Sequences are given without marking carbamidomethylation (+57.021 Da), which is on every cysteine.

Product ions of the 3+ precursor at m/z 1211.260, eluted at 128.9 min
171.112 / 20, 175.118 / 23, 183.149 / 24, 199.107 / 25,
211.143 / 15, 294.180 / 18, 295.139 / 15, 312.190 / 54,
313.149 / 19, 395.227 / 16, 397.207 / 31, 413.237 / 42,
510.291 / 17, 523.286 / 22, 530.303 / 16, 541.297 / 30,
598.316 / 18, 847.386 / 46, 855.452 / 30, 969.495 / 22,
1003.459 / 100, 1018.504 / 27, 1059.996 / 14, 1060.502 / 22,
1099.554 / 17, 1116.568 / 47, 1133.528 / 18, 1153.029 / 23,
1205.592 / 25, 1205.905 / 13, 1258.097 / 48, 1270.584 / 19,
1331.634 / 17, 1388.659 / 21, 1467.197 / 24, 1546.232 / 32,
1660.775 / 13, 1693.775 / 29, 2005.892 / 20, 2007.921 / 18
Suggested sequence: TPITQGTGVNFPIGEIPSQPYYHDMNSGVNLQR as its M+1 isotope (prob. 0.90)
Mods: none
Explained intensity: 86%
Cleavages seen: 17 of 32
Species: Homo sapiens
Order not fixed by the main ion series: T1-P2, T7-V9, P12-I13, G14-E15, P17-Q19, P20-Y22, M25-V29, N30-Q32
Matched peaks: [(175.118, "y1"), (530.303, "y4"), (1018.504, "y9"), (1133.528, "y10"), (1270.584, "y11"), (1693.775, "y14"), (847.386, "y14++"), (2005.892, "y17"), (1003.459, "y17++"), (1059.996, "y18++"), (1153.029, "y20++"), (1258.097, "y22++"), (1331.634, "y23++"), (1388.659, "y24++"), (199.107, "b2"), (312.190, "b3"), (413.237, "b4"), (541.297, "b5"), (598.316, "b6"), (855.452, "b9"), (969.495, "b10"), (1116.568, "b11"), (294.180, "b3-H2O"), (395.227, "b4-H2O"), (523.286, "b5-H2O"), (171.112, "a2"), (183.149, "int(PI-CO)"), (211.143, "int(PI)"), (295.139, "int(PSQ-H2O)"), (313.149, "int(PSQ)"), (397.207, "int(PIGE)"), (510.291, "int(PIGEI)"), (1060.502, "y18++ isotope")]

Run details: Species sampled: Homo sapiens. Recorded for this sample: method: strong cation exchange fractionation; extract: strong cation exchange peptide fraction; fraction: SCX fraction X. Cleavage enzyme: trypsin. Fragmentation technique: HCD.